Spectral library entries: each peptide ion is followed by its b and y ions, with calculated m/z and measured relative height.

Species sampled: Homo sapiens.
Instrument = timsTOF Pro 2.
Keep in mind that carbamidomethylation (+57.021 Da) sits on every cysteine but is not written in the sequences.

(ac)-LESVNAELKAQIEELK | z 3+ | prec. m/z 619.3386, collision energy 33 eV
(316.187, 17%) = y5++
(372.177, 100%) = b3
(536.324, 55%) = y9++
(585.288, 67%) = b5
(636.364, 16%) = y11++
(734.388, 50%) = b13++
(742.920, 92%) = y13++
(898.452, 42%) = b8
(1071.641, 31%) = y9
(1097.584, 16%) = b10
(1200.683, 83%) = y10
(1271.721, 38%) = y11

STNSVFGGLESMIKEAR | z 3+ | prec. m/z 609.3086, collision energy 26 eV
(252.150, 66%) = y4++
(308.692, 82%) = y5++
(503.294, 100%) = y4
(616.378, 77%) = y5

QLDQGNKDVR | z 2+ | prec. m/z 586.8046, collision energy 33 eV
(357.177, 51%) = b3
(517.309, 100%) = y4
(631.352, 47%) = y5
(688.374, 20%) = y6
(1044.543, 75%) = y9

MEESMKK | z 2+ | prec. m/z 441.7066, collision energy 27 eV
(261.090, 67%) = b2
(275.208, 19%) = y2
(406.248, 69%) = y3
(493.280, 100%) = y4
(622.323, 72%) = y5
(751.365, 37%) = y6

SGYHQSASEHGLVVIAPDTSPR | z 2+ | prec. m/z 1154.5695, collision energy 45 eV
(445.183, 20%) = b4
(460.251, 66%) = y4
(573.242, 63%) = b5
(672.331, 98%) = y6
(731.311, 44%) = b7
(743.368, 100%) = y7
(955.521, 81%) = y9
(1361.754, 41%) = y13
(1452.687, 44%) = b14

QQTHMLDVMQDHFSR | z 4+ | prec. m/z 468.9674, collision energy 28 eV
(257.124, 88%) = b2
(262.151, 13%) = y2
(331.156, 66%) = y5++
(395.186, 46%) = y6++
(409.219, 68%) = y3
(460.706, 93%) = y7++
(477.229, 58%) = b8++
(510.240, 46%) = y8++
(546.278, 71%) = y4
(567.753, 28%) = y9++
(626.271, 12%) = b5
(661.305, 100%) = y5
(758.345, 65%) = y12++
(789.364, 74%) = y6
(920.404, 34%) = y7
(1134.500, 53%) = y9

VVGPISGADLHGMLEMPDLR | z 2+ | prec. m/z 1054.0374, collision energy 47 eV
(288.203, 100%) = y2
(466.302, 22%) = b5
(500.283, 89%) = y4
(553.334, 49%) = b6
(796.420, 20%) = b9
(1046.563, 27%) = b11
(1061.512, 42%) = y9
(1234.625, 18%) = b13
(1311.655, 45%) = y11

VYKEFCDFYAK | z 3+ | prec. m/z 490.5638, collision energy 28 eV
(334.176, 34%) = b5++
(381.213, 57%) = y3
(520.277, 36%) = b4
(528.282, 100%) = y4
(604.276, 90%) = y9++
(643.309, 16%) = y5
(685.808, 79%) = y10++
(803.339, 42%) = y6
(950.408, 37%) = y7
(1079.450, 82%) = y8
(1207.545, 61%) = y9

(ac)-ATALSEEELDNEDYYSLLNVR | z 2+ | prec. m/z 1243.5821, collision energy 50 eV
(215.103, 35%) = b2
(274.187, 69%) = y2
(286.140, 44%) = b3
(388.230, 57%) = y3
(399.224, 48%) = b4
(486.256, 27%) = b5
(501.314, 81%) = y4
(614.398, 28%) = y5
(615.298, 27%) = b6
(701.430, 100%) = y6
(744.341, 30%) = b7
(864.494, 58%) = y7
(873.384, 33%) = b8
(986.468, 22%) = b9
(1027.557, 32%) = y8
(1142.584, 7%) = y9
(1215.538, 7%) = b11
(1344.580, 14%) = b12
(1385.670, 31%) = y11
(1500.697, 17%) = y12
(1622.670, 17%) = b14

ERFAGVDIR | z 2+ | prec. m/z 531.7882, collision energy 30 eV
(286.151, 3%) = b2
(288.203, 100%) = y2
(433.219, 3%) = b3
(502.298, 11%) = y4
(559.320, 19%) = y5
(561.278, 4%) = b5
(630.357, 17%) = y6
(660.346, 21%) = b6
(775.373, 43%) = b7
(777.425, 10%) = y7

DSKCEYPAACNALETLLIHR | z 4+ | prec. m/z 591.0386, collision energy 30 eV
(425.262, 71%) = y3
(533.324, 82%) = y9++
(538.346, 32%) = y4
(620.234, 87%) = b5
(651.430, 79%) = y5
(705.880, 27%) = y12++
(752.478, 40%) = y6
(783.298, 32%) = b6
(789.925, 100%) = y14++
(880.351, 14%) = b7
(881.520, 58%) = y7
(994.604, 56%) = y8
(1022.425, 11%) = b9
(1065.641, 23%) = y9
(1179.684, 11%) = y10
(1182.455, 12%) = b10
(1339.715, 23%) = y11
(1410.752, 12%) = y12

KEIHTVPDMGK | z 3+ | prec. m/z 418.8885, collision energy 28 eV
(254.648, 64%) = b4++
(305.171, 64%) = b5++
(335.175, 12%) = y3
(371.229, 100%) = b3
(450.202, 100%) = y4
(508.288, 58%) = b4
(547.254, 69%) = y5
(609.336, 49%) = b5
(646.323, 13%) = y6

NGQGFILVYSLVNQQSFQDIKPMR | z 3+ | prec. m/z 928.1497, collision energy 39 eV
(300.130, 54%) = b3
(357.152, 83%) = b4
(403.212, 57%) = y3
(504.220, 87%) = b5
(531.307, 30%) = y4
(561.292, 87%) = y9++
(617.304, 61%) = b6
(625.322, 87%) = y10++
(644.391, 72%) = y5
(689.351, 14%) = y11++
(730.388, 68%) = b7
(746.372, 61%) = y12++
(759.418, 14%) = y6
(795.906, 36%) = y13++
(852.448, 58%) = y14++
(887.477, 16%) = y7
(895.965, 100%) = y15++
(977.496, 38%) = y16++
(1027.030, 70%) = y17++
(1083.572, 77%) = y18++
(1121.577, 38%) = y9
(1140.115, 70%) = y19++
(1213.649, 39%) = y20++
(1242.159, 19%) = y21++
(1249.636, 32%) = y10
(1291.704, 72%) = b12
(1306.189, 30%) = y22++
(1377.694, 62%) = y11
(1491.737, 38%) = y12
(1590.806, 16%) = y13